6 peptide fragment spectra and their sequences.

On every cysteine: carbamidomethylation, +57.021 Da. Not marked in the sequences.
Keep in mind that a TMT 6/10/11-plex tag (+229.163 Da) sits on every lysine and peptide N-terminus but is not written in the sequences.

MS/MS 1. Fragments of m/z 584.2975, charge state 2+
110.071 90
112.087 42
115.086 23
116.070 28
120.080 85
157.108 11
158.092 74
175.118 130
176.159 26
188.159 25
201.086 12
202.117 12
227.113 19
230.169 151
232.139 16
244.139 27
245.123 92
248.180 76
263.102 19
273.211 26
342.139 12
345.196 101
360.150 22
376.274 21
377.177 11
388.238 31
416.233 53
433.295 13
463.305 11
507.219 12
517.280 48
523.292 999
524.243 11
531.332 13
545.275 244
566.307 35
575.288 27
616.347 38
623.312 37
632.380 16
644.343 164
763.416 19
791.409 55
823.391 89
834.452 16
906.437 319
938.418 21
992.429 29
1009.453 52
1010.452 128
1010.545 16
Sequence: DAEVFDSR, probability 99%
Formula: C47[13C]4H79N12[15N]O18; Bond coverage: 7 of 7; Protein: G-protein coupled receptors family 1 profile domain-containing protein (NEMVEDRAFT_v1g222206, A7T4G9); Neutral mass: 1166.580 Da
Interpreted peaks: 175.118 -> y1 +R, 377.177 -> y3 +DS, 524.243 -> y4 +F, 623.312 -> y5 +V, 823.391 -> y7 +AE, 345.196 -> b1 +D, 416.233 -> b2 +A, 545.275 -> b3 +E, 644.343 -> b4 +V, 791.409 -> b5 +F, 906.437 -> b6 +D, 157.108 -> y1-H2O, 158.092 -> y1-NH3, 244.139 -> y2-H2O, 245.123 -> y2-NH3, 360.150 -> y3-NH3, 507.219 -> y4-NH3, 388.238 -> a2, 517.280 -> a3, 616.347 -> a4, 763.416 -> a5, 575.288 -> p-H2O++, 201.086 -> AE internal, 263.102 -> FD internal, 112.087 -> imm(R-NH3), 120.080 -> imm(F), 230.169 -> whole tag

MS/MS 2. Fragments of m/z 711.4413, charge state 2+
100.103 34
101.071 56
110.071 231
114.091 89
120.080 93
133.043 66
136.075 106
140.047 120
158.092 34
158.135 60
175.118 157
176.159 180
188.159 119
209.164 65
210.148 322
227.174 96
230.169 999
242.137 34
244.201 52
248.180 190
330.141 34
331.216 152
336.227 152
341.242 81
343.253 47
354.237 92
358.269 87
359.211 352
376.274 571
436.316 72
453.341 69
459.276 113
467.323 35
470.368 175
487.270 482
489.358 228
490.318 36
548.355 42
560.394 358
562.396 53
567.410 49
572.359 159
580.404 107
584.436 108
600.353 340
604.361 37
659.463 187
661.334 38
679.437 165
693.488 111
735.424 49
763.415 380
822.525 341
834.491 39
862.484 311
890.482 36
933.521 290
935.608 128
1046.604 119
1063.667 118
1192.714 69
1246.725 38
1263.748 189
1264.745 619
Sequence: EQIYVALK, probability 99%
Formula: C61[13C]8H114N12[15N]2O17; Bond coverage: 7 of 7; Protein: Uncharacterized protein (NEMVEDRAFT_v1g245614, A7SJ78); Neutral mass: 1420.868 Da
Interpreted peaks: 376.274 -> y1 +K, 489.358 -> y2 +L, 560.394 -> y3 +A, 659.463 -> y4 +V, 822.525 -> y5 +Y, 935.608 -> y6 +I, 1063.667 -> y7 +Q, 359.211 -> b1 +E, 487.270 -> b2 +Q, 600.353 -> b3 +I, 763.415 -> b4 +Y, 862.484 -> b5 +V, 933.521 -> b6 +A, 1046.604 -> b7 +L, 331.216 -> a1, 459.276 -> a2, 572.359 -> a3, 735.424 -> a4, 834.491 -> a5, 101.071 -> imm(Q), 136.075 -> imm(Y), 230.169 -> whole tag

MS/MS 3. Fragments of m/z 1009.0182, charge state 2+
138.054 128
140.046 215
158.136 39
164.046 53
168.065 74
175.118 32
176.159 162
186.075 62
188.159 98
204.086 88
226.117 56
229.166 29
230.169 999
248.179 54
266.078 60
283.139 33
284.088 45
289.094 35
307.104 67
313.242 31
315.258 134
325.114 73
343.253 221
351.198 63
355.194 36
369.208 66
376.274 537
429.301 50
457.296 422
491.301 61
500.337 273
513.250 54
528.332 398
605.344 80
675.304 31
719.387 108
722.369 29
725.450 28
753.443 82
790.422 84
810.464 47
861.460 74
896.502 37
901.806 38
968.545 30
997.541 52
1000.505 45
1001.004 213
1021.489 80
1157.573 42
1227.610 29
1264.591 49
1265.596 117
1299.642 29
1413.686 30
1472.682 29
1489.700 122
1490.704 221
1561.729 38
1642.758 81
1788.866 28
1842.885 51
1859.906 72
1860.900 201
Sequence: LNAPQGWCAANNDK, probability 99%
Formula: C81[13C]8H139N23[15N]2O26S; Bond coverage: 12 of 13; Protein: Macrophage mannose receptor 1-like (NEMVEDRAFT_v1g196785, A7RGD7); Neutral mass: 2016.022 Da
Interpreted peaks: 376.274 -> y1 +K, 491.301 -> y2 +D, 605.344 -> y3 +N, 719.387 -> y4 +N, 790.422 -> y5 +A, 861.460 -> y6 +A, 1021.489 -> y7 +C, 1264.591 -> y9 +GW, 1489.700 -> y11 +PQ, 343.253 -> b1 +L, 457.296 -> b2 +N, 528.332 -> b3 +A, 753.443 -> b5 +PQ, 810.464 -> b6 +G, 1227.610 -> b9 +WCA, 1472.682 -> y11-NH3, 315.258 -> a1, 429.301 -> a2, 500.337 -> a3, 725.450 -> a5, 1000.505 -> p-NH3++, 226.117 -> PQ internal, 283.139 -> NAP internal, 230.169 -> whole tag

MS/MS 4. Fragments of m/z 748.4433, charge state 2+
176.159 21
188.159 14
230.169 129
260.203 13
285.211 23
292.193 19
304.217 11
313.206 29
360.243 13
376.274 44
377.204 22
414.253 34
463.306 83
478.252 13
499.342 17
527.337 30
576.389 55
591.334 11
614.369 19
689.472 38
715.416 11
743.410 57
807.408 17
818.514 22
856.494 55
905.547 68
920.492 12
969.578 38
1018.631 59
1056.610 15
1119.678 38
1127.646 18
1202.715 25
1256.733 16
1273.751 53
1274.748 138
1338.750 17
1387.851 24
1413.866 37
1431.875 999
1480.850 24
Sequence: M(ox)TISEIISK, probability 99%
Formula: C60[13C]8H120N12[15N]2O20S; Bond coverage: 8 of 8; Protein: VWFA domain-containing protein (NEMVEDRAFT_v1g207953, A7S7E3); Neutral mass: 1494.872 Da
Interpreted peaks: 376.274 -> y1 +K, 463.306 -> y2 +S, 576.389 -> y3 +I, 689.472 -> y4 +I, 818.514 -> y5 +E, 905.547 -> y6 +S, 1018.631 -> y7 +I, 1119.678 -> y8 +T, 377.204 -> b1 +M(ox), 478.252 -> b2 +T, 591.334 -> b3 +I, 807.408 -> b5 +SE, 920.492 -> b6 +I, 414.253 -> b2-CH4SO, 527.337 -> b3-CH4SO, 614.369 -> b4-CH4SO, 743.410 -> b5-CH4SO, 856.494 -> b6-CH4SO, 969.578 -> b7-CH4SO, 1056.610 -> b8-CH4SO, 230.169 -> whole tag

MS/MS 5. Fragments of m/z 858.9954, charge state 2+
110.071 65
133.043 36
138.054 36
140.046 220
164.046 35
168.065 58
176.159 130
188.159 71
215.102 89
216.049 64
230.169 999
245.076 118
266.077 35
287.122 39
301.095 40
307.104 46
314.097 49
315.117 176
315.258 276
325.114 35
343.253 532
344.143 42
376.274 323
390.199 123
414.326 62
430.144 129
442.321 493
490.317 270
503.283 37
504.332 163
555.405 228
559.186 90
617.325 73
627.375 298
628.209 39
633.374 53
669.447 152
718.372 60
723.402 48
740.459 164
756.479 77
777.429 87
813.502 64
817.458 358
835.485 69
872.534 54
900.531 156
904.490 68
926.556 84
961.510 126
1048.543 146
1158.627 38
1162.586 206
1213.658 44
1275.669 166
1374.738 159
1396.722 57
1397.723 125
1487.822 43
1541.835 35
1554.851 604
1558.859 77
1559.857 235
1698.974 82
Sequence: IVINSGSPSEQK, probability 99%
Formula: C69[13C]8H131N17[15N]2O24; Bond coverage: 10 of 11; Protein: Uncharacterized protein (NEMVEDRAFT_v1g178345, A7RIF4); Neutral mass: 1715.976 Da
Interpreted peaks: 376.274 -> y1 +K, 504.332 -> y2 +Q, 633.374 -> y3 +E, 817.458 -> y5 +PS, 904.490 -> y6 +S, 961.510 -> y7 +G, 1048.543 -> y8 +S, 1162.586 -> y9 +N, 1275.669 -> y10 +I, 1374.738 -> y11 +V, 343.253 -> b1 +I, 442.321 -> b2 +V, 555.405 -> b3 +I, 669.447 -> b4 +N, 756.479 -> b5 +S, 813.502 -> b6 +G, 900.531 -> b7 +S, 1213.658 -> b10 +PSE, 315.258 -> a1, 414.326 -> a2, 872.534 -> a7, 230.169 -> whole tag

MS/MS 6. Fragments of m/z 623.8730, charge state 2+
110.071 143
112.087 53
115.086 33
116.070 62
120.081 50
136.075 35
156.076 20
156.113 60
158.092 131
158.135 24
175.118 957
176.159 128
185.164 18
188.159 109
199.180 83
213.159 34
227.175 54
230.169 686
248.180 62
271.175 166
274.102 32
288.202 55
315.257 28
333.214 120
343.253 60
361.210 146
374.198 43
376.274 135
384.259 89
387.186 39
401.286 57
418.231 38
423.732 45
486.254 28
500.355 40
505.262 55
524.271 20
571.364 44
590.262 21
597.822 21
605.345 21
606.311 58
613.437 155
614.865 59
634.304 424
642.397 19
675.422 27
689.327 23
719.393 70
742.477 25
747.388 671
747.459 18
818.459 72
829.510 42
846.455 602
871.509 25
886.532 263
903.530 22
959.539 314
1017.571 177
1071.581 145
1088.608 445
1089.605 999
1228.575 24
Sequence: MGSELVLLR, probability 99%
Formula: C52[13C]4H100N13[15N]O15S; Bond coverage: 8 of 8; Protein: Uncharacterized protein (NEMVEDRAFT_v1g20072, A7S3A8); Neutral mass: 1245.731 Da
Interpreted peaks: 175.118 -> y1 +R, 288.202 -> y2 +L, 401.286 -> y3 +L, 500.355 -> y4 +V, 613.437 -> y5 +L, 742.477 -> y6 +E, 829.510 -> y7 +S, 886.532 -> y8 +G, 361.210 -> b1 +M, 418.231 -> b2 +G, 505.262 -> b3 +S, 634.304 -> b4 +E, 747.388 -> b5 +L, 846.455 -> b6 +V, 959.539 -> b7 +L, 158.092 -> y1-NH3, 271.175 -> y2-NH3, 384.259 -> y3-NH3, 333.214 -> a1, 606.311 -> a4, 719.393 -> a5, 818.459 -> a6, 614.865 -> p-H2O++, 185.164 -> LV-CO internal, 199.180 -> LL-CO internal, 213.159 -> LV internal, 227.175 -> LL internal, 274.102 -> GSE internal, 387.186 -> GSEL internal, 112.087 -> imm(R-NH3), 230.169 -> whole tag

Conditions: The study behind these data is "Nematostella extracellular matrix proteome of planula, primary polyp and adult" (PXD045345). The sample was sourced from Nematostella vectensis. enzyme=trypsin. Source instrument: Q Exactive.